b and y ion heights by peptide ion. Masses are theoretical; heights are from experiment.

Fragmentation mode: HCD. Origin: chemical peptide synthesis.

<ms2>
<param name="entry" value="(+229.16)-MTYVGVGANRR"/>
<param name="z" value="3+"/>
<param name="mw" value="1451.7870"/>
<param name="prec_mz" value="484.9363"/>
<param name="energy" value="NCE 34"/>
<mz_array>1092.591 1008.539 991.543 937.501 880.480 828.480 781.412 729.411 724.390 672.390 639.845 625.322 573.322 546.799 516.300 496.275 462.258 445.263 414.744 365.209 361.211 336.699 331.220 287.164 258.654 175.119 166.114</mz_array>
<intensity_array>2 2 2 4 4 4 64 20 23 8 8 100 34 18 4 11 81 4 8 10 24 6 3 11 3 57 3</intensity_array>
<annotation>"y10+" "b8+" "y9+" "b7+" "b6+" "y8+" "b5+" "y7+" "b4+" "y6+" "b10++" "b3+" "y5+" "y10++" "y4+" "y9++" "b2+" "y3+" "y8++" "y7++" "b1+" "y6++" "y2+" "y5++" "y4++" "y1+" "y2++"</annotation>
</ms2>

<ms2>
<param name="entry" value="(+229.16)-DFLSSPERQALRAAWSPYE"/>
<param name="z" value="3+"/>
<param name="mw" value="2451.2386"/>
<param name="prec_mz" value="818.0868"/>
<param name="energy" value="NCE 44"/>
<mz_array>1291.643 1163.584 1092.547 1054.532 1005.509 779.414 737.399 724.376 692.382 680.857 605.350 581.309 495.209 492.266 408.177 345.197 311.124 148.060</mz_array>
<intensity_array>6 6 6 7 12 31 13 8 29 7 37 5 7 59 34 100 54 12</intensity_array>
<annotation>"y11+" "y10+" "y9+" "y18++" "b7+" "b5+" "b11++" "y12++" "b4+" "b10++" "b3+" "b8++" "y4+" "b2+" "y3+" "b1+" "y2+" "y1+"</annotation>
</ms2>

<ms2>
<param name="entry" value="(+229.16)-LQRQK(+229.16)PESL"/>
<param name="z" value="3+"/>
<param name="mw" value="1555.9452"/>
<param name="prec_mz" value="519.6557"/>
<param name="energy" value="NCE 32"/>
<mz_array>930.546 802.487 713.433 627.414 607.856 556.869 543.827 471.313 445.229 378.240 343.254 314.211 219.134 132.102</mz_array>
<intensity_array>14 19 10 10 43 38 10 24 100 24 24 71 38 19</intensity_array>
<annotation>"y6+" "y5+" "b8++" "b3+" "y8++" "b5++" "y7++" "b2+" "y4+" "b4++" "b1+" "b3++" "y2+" "y1+"</annotation>
</ms2>

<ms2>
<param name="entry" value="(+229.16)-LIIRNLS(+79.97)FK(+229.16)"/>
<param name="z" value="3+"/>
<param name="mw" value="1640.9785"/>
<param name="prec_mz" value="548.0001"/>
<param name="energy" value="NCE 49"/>
<mz_array>569.422 523.344 456.338 420.287 376.276 363.265 343.254</mz_array>
<intensity_array>41 29 100 14 81 30 95</intensity_array>
<annotation>"b3+" "y2+" "b2+" "b5++" "y1+" "b4++" "b1+"</annotation>
</ms2>

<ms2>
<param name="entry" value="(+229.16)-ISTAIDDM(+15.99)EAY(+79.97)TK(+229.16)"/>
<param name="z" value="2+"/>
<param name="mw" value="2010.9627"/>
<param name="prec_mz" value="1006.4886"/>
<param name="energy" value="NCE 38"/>
<mz_array>1067.468 945.509 830.482 791.390 720.353 715.455 602.371 531.334 477.323 430.286 376.276 343.254</mz_array>
<intensity_array>6 74 59 34 25 50 84 55 49 53 96 100</intensity_array>
<annotation>"y6+" "b7+" "b6+" "y4+" "y3+" "b5+" "b4+" "b3+" "y2+" "b2+" "y1+" "b1+"</annotation>
</ms2>

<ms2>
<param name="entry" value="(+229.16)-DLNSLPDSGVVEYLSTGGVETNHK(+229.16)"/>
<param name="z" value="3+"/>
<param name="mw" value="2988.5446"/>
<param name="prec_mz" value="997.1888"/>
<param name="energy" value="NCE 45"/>
<mz_array>1258.659 1227.642 1171.627 1128.573 1071.552 1070.579 984.520 857.468 772.440 728.425 659.356 627.378 572.324 513.335 458.281 376.276 364.716 345.197 257.171</mz_array>
<intensity_array>3 5 2 21 5 3 11 5 83 9 100 9 61 28 25 63 1 66 6</intensity_array>
<annotation>"y10+" "b10+" "y9+" "b9+" "b8+" "y8+" "b7+" "y5+" "b5+" "y4+" "b4+" "y3+" "b3+" "y2+" "b2+" "y1+" "y4++" "b1+" "y2++"</annotation>
</ms2>

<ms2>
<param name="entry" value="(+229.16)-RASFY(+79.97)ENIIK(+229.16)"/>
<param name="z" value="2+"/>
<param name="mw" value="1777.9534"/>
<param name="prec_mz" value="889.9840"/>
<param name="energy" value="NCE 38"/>
<mz_array>1403.692 1393.697 1290.608 1235.627 1177.524 1063.481 716.487 691.409 602.444 589.266 544.340 489.360 457.308 386.271 376.276</mz_array>
<intensity_array>11 9 7 5 10 5 10 5 8 14 8 32 10 34 100</intensity_array>
<annotation>"b9+" "y9+" "b8+" "y7+" "b7+" "b6+" "y4+" "b4+" "y3+" "b7++" "b3+" "y2+" "b2+" "b1+" "y1+"</annotation>
</ms2>

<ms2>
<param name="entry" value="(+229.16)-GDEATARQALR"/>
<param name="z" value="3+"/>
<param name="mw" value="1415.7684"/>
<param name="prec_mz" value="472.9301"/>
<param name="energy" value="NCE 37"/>
<mz_array>1058.543 774.383 703.346 621.836 602.298 565.799 565.294 531.261 529.775 508.286 487.299 465.746 443.764 408.246 402.219 359.240 357.722 322.204 288.203 287.192 175.119</mz_array>
<intensity_array>3 8 20 46 53 41 59 88 31 75 44 27 52 4 68 22 8 3 9 3 100</intensity_array>
<annotation>"b8+" "b6+" "b5+" "b10++" "b4+" "y10++" "b9++" "b3+" "b8++" "y9++" "y4+" "b7++" "y8++" "y7++" "b2+" "y3+" "y6++" "y5++" "y2+" "b1+" "y1+"</annotation>
</ms2>

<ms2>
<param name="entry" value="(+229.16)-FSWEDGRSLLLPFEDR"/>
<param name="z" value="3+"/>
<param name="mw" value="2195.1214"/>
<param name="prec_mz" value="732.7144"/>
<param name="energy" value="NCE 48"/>
<mz_array>1089.594 1002.562 951.441 894.419 889.478 779.393 776.394 710.875 663.310 654.333 651.862 650.350 597.791 566.257 554.275 464.271 419.188 377.239 332.158 290.146 175.119</mz_array>
<intensity_array>3 2 2 9 4 6 5 5 19 5 5 7 4 5 4 18 4 20 2 43 100</intensity_array>
<annotation>"y9+" "y8+" "b6+" "b5+" "y7+" "b4+" "y6+" "b10++" "y5+" "b9++" "y11++" "b3+" "b8++" "y4+" "b7++" "b2+" "y3+" "b1+" "y5++" "y2+" "y1+"</annotation>
</ms2>

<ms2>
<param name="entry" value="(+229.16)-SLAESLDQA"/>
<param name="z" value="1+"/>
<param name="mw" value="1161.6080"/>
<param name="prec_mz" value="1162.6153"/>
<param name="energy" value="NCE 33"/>
<mz_array>1073.568 945.509 830.482 717.398 630.366 533.257 501.323 430.286 333.140 317.202 218.114</mz_array>
<intensity_array>24 100 26 70 86 1 59 52 2 36 2</intensity_array>
<annotation>"b8+" "b7+" "b6+" "b5+" "b4+" "y5+" "b3+" "b2+" "y3+" "b1+" "y2+"</annotation>
</ms2>